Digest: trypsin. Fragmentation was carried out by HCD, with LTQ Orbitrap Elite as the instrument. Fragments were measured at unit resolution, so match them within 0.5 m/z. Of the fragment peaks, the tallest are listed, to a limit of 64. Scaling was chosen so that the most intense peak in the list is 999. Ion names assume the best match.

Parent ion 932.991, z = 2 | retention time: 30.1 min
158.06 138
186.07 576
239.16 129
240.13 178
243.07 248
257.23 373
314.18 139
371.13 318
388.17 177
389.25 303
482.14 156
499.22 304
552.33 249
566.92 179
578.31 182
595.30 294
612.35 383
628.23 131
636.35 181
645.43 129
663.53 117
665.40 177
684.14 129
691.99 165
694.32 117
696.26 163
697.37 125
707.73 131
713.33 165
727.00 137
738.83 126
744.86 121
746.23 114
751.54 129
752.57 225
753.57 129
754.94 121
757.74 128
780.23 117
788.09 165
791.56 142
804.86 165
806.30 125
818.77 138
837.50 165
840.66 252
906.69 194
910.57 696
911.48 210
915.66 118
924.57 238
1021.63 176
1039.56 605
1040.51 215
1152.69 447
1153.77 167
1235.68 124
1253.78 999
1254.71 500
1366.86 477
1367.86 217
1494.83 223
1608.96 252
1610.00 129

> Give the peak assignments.
  389.25 y_3+ +NKK
  552.33 y_4+ +Y
  665.40 y_5+ +L
  752.57 y_6+ +S
  910.57 y_8+ +GT
  1039.56 y_9+ +E
  1152.69 y_10+ +I
  1253.78 y_11+ +T
  1366.86 y_12+ +L
  684.14 y_12++
  1494.83 y_13+ +Q
  1608.96 y_14+ +N
  840.66 y_15++ +A
  186.07 b_2+ +NA
  371.13 b_4+ +AN
  499.22 b_5+ +Q
  612.35 b_6+ +L
  713.33 b_7+ +T
  1235.68 y_11-H2O+
  239.16 b_3-H2O+
  240.13 b_3-NH3+
  482.14 b_5-NH3+
  595.30 b_6-NH3+
  158.06 a_2+
  257.23 b_3+ or y_2-H2O+
  753.57 y_6+ isotope
  911.48 y_8+ isotope
  1040.51 y_9+ isotope
  1153.77 y_10+ isotope
  1254.71 y_11+ isotope
  1367.86 y_12+ isotope
  1610.00 y_14+ isotope

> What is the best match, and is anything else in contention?
- NAANQLTIEGTSLYNKK	99%

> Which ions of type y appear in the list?
y3, y4, y5, y6, y8, y9, y10, y11, y12, y13, y14 and y15.

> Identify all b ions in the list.
b2, b4, b5, b6 and b7.